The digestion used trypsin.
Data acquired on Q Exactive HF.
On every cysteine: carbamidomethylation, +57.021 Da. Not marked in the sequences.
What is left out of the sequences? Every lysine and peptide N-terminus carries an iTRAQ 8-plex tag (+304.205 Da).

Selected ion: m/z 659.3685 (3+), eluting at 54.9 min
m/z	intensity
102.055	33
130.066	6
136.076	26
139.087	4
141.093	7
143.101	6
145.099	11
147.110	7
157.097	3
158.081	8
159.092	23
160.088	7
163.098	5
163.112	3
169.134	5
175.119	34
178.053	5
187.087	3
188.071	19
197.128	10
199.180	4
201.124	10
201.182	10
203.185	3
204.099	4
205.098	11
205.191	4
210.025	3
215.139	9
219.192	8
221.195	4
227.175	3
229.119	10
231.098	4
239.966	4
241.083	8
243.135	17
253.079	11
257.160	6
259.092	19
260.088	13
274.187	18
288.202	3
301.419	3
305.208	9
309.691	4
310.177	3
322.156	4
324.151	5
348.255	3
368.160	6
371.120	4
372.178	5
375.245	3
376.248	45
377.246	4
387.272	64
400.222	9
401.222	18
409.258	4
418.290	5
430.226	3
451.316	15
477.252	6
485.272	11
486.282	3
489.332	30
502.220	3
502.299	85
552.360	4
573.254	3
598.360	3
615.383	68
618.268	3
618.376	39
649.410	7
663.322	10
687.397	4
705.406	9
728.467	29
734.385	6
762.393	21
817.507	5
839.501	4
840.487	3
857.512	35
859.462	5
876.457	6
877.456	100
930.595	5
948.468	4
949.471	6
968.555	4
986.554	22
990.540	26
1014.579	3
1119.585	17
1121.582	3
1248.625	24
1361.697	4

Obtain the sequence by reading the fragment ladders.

Precursor neutral mass is 1975.084 Da (m/z 659.3685, charge state 3+).

y ions in order from the C-terminus, measured from water plus a proton (19.018):
y1 175.119: +156.101 = R
y2 274.187: +99.068 = V
y3 387.272: +113.085 = L/I
y4 502.299: +115.027 = perhaps D
y5 615.383: +113.084 = L/I
y6 728.467: +113.084 = L/I
y7 857.512: +129.045 = E
y8 986.554: +129.042 = E
Subtracting the last y ion from MH+: 989.54 = residues left unassigned

b ladder, starting at 1.007 for a proton, read from the N-terminus:
b1 376.248: +375.241 = A with the terminal +304.21
b2 489.332: +113.084 = L/I
b3 618.376: +129.044 = E
b4 705.406: +87.030 = S
b6 877.456: +172.050 = a gap, perhaps D + G
b7 990.540: +113.084 = L/I
b8 1119.585: +129.045 = E
b9 1248.625: +129.040 = E

Partial sequence: ALES[gap 172.050]LEELL[gap 115.027]LVR. Each L may be isoleucine.

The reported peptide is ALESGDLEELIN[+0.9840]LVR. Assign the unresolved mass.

GD weighs 172.048, for the gap of 172.050.
N[+0.9840] weighs 115.027, for the gap of 115.027.
Peptide mass: 1975.078 Da (calculated).

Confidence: confident, 99%
Annotated peaks:
102.055 imm E
175.119 y1
199.180 int. LI-CO
201.124 int. DL-CO
215.139 int. LE-CO
227.175 int. LI
229.119 int. DL
231.098 int. EE-CO
241.083 int. EE-H2O
243.135 int. LE
257.160 y2-NH3
259.092 int. EE
260.088 int. SGD
274.187 y2
348.255 a1
372.178 int. LEE
376.248 b1
387.272 y3
485.272 y4-NH3
489.332 b2
502.299 y4
598.360 y5-NH3
615.383 y5
618.376 b3
687.397 b4-H2O
705.406 b4
728.467 y6
839.501 y7-H2O
840.487 y7-NH3
857.512 y7
877.456 b6
986.554 y8
990.540 b7
1119.585 b8
1248.625 b9